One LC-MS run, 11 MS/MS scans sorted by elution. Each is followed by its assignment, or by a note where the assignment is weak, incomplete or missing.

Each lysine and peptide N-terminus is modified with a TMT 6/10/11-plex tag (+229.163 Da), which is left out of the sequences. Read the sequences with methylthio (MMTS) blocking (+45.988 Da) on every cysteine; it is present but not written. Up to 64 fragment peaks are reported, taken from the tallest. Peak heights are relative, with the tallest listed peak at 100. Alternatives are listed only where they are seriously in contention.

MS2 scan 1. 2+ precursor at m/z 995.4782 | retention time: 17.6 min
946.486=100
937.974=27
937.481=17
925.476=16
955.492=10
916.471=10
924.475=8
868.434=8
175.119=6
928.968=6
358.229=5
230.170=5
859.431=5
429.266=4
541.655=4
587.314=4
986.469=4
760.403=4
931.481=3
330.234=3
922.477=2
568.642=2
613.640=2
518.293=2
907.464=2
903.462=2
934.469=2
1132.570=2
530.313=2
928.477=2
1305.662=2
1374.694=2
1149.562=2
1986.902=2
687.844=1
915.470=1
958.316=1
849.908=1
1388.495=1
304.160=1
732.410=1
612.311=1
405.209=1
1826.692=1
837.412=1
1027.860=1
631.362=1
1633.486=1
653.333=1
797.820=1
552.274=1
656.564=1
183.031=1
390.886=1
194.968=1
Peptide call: QATTQ[Deamidated]S[Phospho]SSQRSLTER
Match confidence: likely, 80%
Runners-up: QATTQSSSQRS[Phospho]LTER with an M+1 precursor, long shot, 5%
Fragment annotation, taking the likeliest candidate: y1 +R (175.119), y2 +E (304.160), y3 +T (405.209), y4 +L (518.293), b1 +Q (358.229), b2 +A (429.266), b3 +T (530.313), b4 +T (631.362), b5 +Q[Deamidated] (760.403), y5-H2O (587.314), y10-H3PO4 (1132.570), b11-H3PO4(2+) (687.844), b14-H3PO4(2+) (859.431), a1 (330.234), a5 (732.410), prec-H3PO4(2+) (946.486), prec-H2O(2+) (986.469), tag ion (230.170)

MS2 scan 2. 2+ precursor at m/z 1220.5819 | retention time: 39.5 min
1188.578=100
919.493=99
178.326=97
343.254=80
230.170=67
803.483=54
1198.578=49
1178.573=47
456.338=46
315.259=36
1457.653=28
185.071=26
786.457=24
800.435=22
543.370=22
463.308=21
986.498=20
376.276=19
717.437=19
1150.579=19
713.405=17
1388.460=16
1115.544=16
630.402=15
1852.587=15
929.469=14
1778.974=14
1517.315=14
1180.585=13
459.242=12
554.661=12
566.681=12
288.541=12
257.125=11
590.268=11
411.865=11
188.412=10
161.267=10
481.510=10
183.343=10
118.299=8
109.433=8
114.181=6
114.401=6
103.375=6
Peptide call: IISSSSDGSN[Deamidated]M[Oxidation]EGESSYSK
Match confidence: likely, 75%
Runners-up: IISSSSDGSNM[Oxidation]EGESSYSK with an M+1 precursor, long shot, 15%
The 1 Da shift has two readings: isotope or deamidation.
Fragment annotation, taking the likeliest candidate: y1 +K (376.276), y2 +S (463.308), y4 +SY (713.405), y5 +S (800.435), y6 +E (929.469), y7 +G (986.498), y8 +E (1115.544), b1 +I (343.254), b2 +I (456.338), b3 +S (543.370), b4 +S (630.402), b5 +S (717.437), b7 +SD (919.493), b10 +GSN[Deamidated] (1178.573), y9-CH4SO (1198.578), y12-CH4SO (1457.653), b6-H2O (786.457), a1 (315.259), a10 (1150.579), prec-CH4SO(2+) (1188.578), tag ion (230.170)

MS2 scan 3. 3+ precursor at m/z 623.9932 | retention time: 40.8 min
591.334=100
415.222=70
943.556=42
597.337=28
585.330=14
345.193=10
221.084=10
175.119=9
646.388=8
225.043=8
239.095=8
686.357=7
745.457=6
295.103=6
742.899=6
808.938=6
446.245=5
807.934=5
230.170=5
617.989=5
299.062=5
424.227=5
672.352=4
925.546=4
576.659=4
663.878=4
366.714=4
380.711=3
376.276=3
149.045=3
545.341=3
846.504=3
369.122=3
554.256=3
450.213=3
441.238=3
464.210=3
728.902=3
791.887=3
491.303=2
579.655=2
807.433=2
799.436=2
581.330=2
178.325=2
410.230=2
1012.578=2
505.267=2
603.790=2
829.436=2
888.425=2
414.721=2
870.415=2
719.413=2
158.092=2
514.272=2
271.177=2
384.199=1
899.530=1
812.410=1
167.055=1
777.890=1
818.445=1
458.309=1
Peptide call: SQ[Deamidated]SRAS[Phospho]PTVTSGLLR
Match confidence: very likely, 90%
Fragment annotation: y1 +R (175.119), y4 +GLL (458.309), y5 +S (545.341), y6 +T (646.388), y7 +V (745.457), y8 +T (846.504), y9 +P (943.556), b2 +SQ[Deamidated] (446.245), b4(2+) +SR (345.193), b5(2+) +A (380.711), b6(2+) +S[Phospho] (464.210), b13(2+) (791.887), y1-NH3 (158.092), y2-NH3 (271.177), y9-H2O (925.546), y10-H3PO4 (1012.578), y13-H3PO4(2+) (663.878), b4-NH3 (672.352), b6-H3PO4 (829.436), b6-H3PO4(2+) (415.222), b8-H3PO4(2+) (514.272), b8-H2O(2+) (554.256), b9-H2O(2+) (603.790), b12-H3PO4(2+) (686.357), b13-H3PO4(2+) (742.899), b14-H3PO4(2+) (799.436), prec-H3PO4(3+) (591.334), prec-H2O(3+) (617.989), tag ion (230.170)

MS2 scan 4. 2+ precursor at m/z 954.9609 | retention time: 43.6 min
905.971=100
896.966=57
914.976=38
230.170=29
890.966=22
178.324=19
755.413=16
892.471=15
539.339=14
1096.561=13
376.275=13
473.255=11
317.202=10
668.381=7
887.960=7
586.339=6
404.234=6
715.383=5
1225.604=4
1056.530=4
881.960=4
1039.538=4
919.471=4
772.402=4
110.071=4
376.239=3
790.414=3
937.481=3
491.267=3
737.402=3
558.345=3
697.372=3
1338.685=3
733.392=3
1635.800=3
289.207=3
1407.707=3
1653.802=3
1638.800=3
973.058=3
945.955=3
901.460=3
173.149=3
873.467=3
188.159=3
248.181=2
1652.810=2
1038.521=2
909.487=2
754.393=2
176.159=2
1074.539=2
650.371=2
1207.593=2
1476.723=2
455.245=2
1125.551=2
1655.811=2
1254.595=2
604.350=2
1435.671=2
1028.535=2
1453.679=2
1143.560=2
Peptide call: SSSLEGFHS[Phospho]Q[Deamidated]YK
Match confidence: very likely, 90%
Fragment annotation: y1 +K (376.275), y2 +Y (539.339), y3 +Q[Deamidated] (668.381), b1 +S (317.202), b2 +S (404.234), b3 +S (491.267), b4 +L (604.350), b5 +E (733.392), b6 +G (790.414), b7 +F (937.481), b8 +H (1074.539), y3-H2O (650.371), y4-H3PO4 (737.402), y8-H3PO4 (1207.593), y10-H3PO4 (1407.707), b3-H2O (473.255), b4-H2O (586.339), b5-H2O (715.383), b6-H2O (772.402), b7-H2O (919.471), b8-H2O (1056.530), b9-H3PO4 (1143.560), b11-H3PO4 (1435.671), a1 (289.207), a2 (376.239), a7 (909.487), prec-H3PO4(2+) (905.971), prec-H2O(2+) (945.955), Imm-H (110.071), tag ion (230.170)

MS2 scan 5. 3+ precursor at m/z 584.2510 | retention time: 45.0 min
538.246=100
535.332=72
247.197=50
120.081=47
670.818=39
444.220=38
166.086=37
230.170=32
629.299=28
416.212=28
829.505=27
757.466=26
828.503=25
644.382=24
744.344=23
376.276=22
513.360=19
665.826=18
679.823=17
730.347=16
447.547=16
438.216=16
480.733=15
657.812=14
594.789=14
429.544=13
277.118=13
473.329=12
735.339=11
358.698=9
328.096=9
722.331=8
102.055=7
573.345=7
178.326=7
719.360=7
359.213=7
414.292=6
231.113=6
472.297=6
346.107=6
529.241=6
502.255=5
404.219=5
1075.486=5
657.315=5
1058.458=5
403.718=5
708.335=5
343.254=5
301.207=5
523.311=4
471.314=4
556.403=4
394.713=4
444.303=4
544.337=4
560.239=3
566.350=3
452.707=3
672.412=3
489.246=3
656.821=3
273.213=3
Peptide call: ASRGDDEDIS[Phospho]TEF
Match confidence: very likely, 95%
Fragment annotation: y1 +F (166.086), b1 +A (301.207), b3 +SR (544.337), b5(2+) +GD (358.698), b6(2+) +D (416.212), b7(2+) +E (480.733), b8 +D (1075.486), b8(2+) (538.246), b9(2+) +I (594.789), y2-H2O (277.118), b8-NH3 (1058.458), b8-H2O(2+) (529.241), b10-H3PO4(2+) (629.299), b11-H3PO4(2+) (679.823), b12-H3PO4(2+) (744.344), a1 (273.213), Imm-E (102.055), Imm-F (120.081), tag ion (230.170)

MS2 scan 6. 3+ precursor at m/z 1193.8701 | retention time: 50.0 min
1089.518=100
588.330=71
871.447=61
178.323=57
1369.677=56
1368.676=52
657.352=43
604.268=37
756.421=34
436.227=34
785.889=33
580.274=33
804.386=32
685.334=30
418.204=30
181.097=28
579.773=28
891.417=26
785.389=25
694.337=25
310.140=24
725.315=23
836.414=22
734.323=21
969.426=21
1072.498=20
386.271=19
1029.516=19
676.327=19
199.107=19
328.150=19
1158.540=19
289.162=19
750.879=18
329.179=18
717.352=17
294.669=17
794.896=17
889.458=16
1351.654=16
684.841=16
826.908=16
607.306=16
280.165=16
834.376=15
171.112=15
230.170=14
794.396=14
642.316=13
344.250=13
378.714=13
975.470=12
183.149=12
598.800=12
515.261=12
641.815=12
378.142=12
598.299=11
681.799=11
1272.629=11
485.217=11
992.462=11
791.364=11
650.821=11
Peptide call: RSN[Deamidated]SVDTGPSSSLSTPT[Phospho]EPLS[Phospho]PTSSLGEERN
Match confidence: very likely, 90%
Fragment annotation: y2 +RN (289.162), y3 +E (418.204), y5 +GE (604.268), y6 +L (717.352), y7 +S (804.386), y8 +S (891.417), y9 +T (992.462), y10 +P (1089.518), b1 +R (386.271), b3 +SN[Deamidated] (588.330), b3(2+) (294.669), b6 +SVD (889.458), y10-NH3 (1072.498), y11-H3PO4 (1158.540), y11-H3PO4(2+) (579.773), y13-H3PO4 (1368.676), y13-H3PO4(2+) (684.841), y13-NH3(2+) (725.315), b4-H2O (657.352), b4-H2O(2+) (329.179), b5-H2O (756.421), b5-H2O(2+) (378.714), b6-H2O (871.447), b6-H2O(2+) (436.227), b8-H2O (1029.516), b8-H2O(2+) (515.261), b10-H2O(2+) (607.306), b11-H2O(2+) (650.821), b12-H2O(2+) (694.337), b13-H2O(2+) (750.879), b14-H2O(2+) (794.396), int(LG) (171.112), int(TP-H2O) (181.097), int(TP) (199.107), int(PLS[Phospho]) (378.142), tag ion (230.170), y11-H3PO4(2+) 13C (580.274), b14-H2O(2+) 13C (794.896), y13-H3PO4 13C (1369.677)

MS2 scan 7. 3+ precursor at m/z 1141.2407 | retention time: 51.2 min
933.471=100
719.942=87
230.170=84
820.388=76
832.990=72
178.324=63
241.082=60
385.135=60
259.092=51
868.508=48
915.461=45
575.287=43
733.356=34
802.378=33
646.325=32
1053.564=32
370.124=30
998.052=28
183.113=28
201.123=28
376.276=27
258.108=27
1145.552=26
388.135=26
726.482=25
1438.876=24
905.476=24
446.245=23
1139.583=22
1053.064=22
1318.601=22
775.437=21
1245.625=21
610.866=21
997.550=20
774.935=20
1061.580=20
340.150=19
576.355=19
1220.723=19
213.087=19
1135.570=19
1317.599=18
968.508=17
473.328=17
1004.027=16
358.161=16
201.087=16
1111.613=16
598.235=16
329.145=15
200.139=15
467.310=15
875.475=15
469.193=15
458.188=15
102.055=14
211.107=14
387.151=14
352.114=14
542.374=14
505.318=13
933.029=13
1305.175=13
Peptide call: SEEASSLPN[Deamidated]GDVAGEAEGAAEGTEKAEK
Match confidence: very likely, 90%
Fragment annotation: y1 +K (376.276), y2 +E (505.318), y3 +A (576.355), y4(2+) +K (467.310), y7 +GTE (1220.723), y7(2+) (610.866), y11(2+) (774.935), y17(2+) (1053.064), b2 +SE (446.245), b3 +E (575.287), b4 +A (646.325), b5 +S (733.356), b6 +S (820.388), b7 +L (933.471), b9 +PN[Deamidated] (1145.552), b11 +GD (1317.599), b6-H2O (802.378), b7-H2O (915.461), a7 (905.476), prec-NH3(3+) (1135.570), int(AGE) (258.108), int(AGEA) (329.145), int(PN[Deamidated]GD) (385.135), int(N[Deamidated]GDV) (387.151), Imm-E (102.055), tag ion (230.170), y11(2+) 13C (775.437), y17(2+) 13C (1053.564), b11 13C (1318.601)

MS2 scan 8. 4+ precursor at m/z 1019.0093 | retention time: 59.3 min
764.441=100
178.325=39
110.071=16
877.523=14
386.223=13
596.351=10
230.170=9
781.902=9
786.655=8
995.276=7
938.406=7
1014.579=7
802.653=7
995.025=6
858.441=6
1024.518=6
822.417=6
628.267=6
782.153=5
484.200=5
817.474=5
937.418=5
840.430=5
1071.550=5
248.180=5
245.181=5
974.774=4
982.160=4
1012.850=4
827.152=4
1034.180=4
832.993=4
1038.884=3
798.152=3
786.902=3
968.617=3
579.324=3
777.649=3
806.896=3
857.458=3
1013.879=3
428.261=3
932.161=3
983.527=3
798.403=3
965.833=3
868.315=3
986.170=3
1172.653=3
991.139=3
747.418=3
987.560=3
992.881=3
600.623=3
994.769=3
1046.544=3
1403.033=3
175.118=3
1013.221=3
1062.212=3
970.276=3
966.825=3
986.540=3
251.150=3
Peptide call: S[Phospho]SPQ[Deamidated]LDPLRKS[Phospho]PTM[Oxidation]EQAVQTASAHLPAPAPVGR
Match confidence: likely, 70%
Runners-up: SS[Phospho]PQLDPLRKS[Phospho]PTM[Oxidation]EQAVQTASAHLPAPAPVGR with an M+1 precursor, long shot, 10%
Fragment annotation, taking the likeliest candidate: y1 +R (175.118), y4 +PVG (428.261), y6 +PA (596.351), y8 +PA (764.441), y9 +L (877.523), y10 +H (1014.579), y12 +SA (1172.653), b2 +S[Phospho]S (484.200), b6 (938.406), y6-NH3 (579.324), y8-NH3 (747.418), b2-H3PO4 (386.223), b6-H3PO4 (840.430), int(HL) (251.150), Imm-H (110.071), tag ion (230.170)

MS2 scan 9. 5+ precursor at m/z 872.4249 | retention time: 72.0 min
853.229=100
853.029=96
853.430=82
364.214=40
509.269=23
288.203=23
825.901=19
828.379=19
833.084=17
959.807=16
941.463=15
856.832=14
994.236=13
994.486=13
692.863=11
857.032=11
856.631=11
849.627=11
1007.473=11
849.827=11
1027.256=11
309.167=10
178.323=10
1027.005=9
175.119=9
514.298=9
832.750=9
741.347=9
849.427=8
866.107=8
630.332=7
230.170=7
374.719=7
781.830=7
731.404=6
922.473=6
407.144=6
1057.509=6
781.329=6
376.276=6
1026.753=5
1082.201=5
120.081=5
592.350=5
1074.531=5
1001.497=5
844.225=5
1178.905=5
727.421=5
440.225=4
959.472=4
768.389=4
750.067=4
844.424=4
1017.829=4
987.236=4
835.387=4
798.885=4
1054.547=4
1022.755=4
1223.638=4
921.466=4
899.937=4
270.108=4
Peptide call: SGFARPGDLEFEDFSQVINRVPS[Phospho]DSSLGTPDGRPELR with an M+1 precursor
Match confidence: long shot, 30%
Runners-up: SGFARPGDLEFEDFS[Phospho]QVINRVPSDSSLGTPDGRPELR with an M+1 precursor, long shot, 25%; SGFARPGDLEFEDFS[Phospho]QVIN[Deamidated]RVPSDSSLGTPDGRPELR, long shot, 15%
Fragment annotation, taking the likeliest candidate: y1 +R (175.119), y2 +L (288.203), y4 +PE (514.298), y6 +GR (727.421), y6(2+) (364.214), y13(2+) (692.863), b5(2+) (374.719), b8(2+) +PGD (509.269), b10(2+) +LE (630.332), b12(2+) +FE (768.389), b13(2+) +D (825.901), y8-NH3 (922.473), b5-NH3 (731.404), int(PGD) (270.108), int(GRPE) (440.225), Imm-F (120.081), tag ion (230.170)

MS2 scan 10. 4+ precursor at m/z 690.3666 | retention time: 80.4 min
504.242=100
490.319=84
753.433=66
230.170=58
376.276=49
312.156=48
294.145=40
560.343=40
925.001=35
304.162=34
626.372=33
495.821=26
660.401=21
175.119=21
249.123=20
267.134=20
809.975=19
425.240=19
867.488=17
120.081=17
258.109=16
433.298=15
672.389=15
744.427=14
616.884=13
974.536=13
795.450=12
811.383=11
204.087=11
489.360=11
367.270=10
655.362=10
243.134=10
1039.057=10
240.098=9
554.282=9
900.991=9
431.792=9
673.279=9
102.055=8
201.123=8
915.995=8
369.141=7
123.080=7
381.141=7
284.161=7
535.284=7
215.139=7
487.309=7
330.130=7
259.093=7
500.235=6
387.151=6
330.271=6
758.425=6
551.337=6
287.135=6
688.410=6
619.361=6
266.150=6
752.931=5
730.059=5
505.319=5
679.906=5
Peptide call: LEQQT[Phospho]DDLEGSLEQEKK with an M+1 precursor
Match confidence: very likely, 90%
Fragment annotation: y1 +K (376.276), y2(2+) +K (367.270), y3(2+) +E (431.792), y4(2+) +Q (495.821), y5(2+) +E (560.343), y6(2+) +L (616.884), y7(2+) +S (660.401), y9(2+) +EG (753.433), y10(2+) +L (809.975), y11(2+) +D (867.488), y12(2+) +D (925.001), y4-NH3(2+) (487.309), y5-H2O(2+) (551.337), y8-H2O(2+) (679.906), y9-H2O(2+) (744.427), y12-H2O(2+) (915.995), int(EQE-H2O) (369.141), int(EQE) (387.151), int(LEQE) (500.235), Imm-E (102.055), tag ion (230.170)

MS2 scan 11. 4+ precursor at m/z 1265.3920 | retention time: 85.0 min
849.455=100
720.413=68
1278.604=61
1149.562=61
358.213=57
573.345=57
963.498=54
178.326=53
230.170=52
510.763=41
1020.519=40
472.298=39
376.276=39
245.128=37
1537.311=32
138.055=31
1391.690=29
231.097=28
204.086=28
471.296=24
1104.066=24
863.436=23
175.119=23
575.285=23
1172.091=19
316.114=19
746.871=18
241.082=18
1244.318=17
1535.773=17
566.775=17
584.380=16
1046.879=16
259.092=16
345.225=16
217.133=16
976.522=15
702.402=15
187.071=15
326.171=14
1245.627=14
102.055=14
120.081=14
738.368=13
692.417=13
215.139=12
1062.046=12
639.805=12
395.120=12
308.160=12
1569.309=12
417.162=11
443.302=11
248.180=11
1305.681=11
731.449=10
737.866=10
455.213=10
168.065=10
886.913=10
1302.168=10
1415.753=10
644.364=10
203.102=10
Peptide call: EITFENGEELTEEGLPFLILFHM[Oxidation]KDDTESLEIFQNEVAR with an M+1 precursor
Match confidence: likely, 80%
Runners-up: EITFENGEELTEEGLPFLILFH[Oxidation]MKDDTESLEIFQNEVAR with an M+1 precursor, long shot, 5%
These differ only in where the modification sits.
Fragment annotation, taking the likeliest candidate: y1 +R (175.119), y3 +VA (345.225), y7 (863.436), y8 +I (976.522), y11 +SLE (1305.681), y13 +TE (1535.773), y16(2+) +KDD (1062.046), y24(2+) (1569.309), b2 +EI (472.298), b3 +T (573.345), b4 +F (720.413), b5 +E (849.455), b6 +N (963.498), b7 +G (1020.519), b8 +E (1149.562), b9 +E (1278.604), b10 +L (1391.690), y24-CH4SO(2+) (1537.311), b4-H2O (702.402), a4 (692.417), int(GE) (187.071), int(TE-CO) (203.102), int(IT) (215.139), int(PF-CO) (217.133), int(TE) (231.097), int(EE-H2O) (241.082), int(PF) (245.128), int(EE) (259.092), int(GEE) (316.114), int(LPF) (358.213), int(TEEG) (417.162), int(LPFL) (471.296), int(PFLIL) (584.380), int(PFLILF) (731.449), Imm-E (102.055), Imm-F (120.081), tag ion (230.170)

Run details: Sample species: Mus musculus. The proteins had been digested by trypsin. Tandem mass spectra were obtained on Orbitrap Fusion Lumos.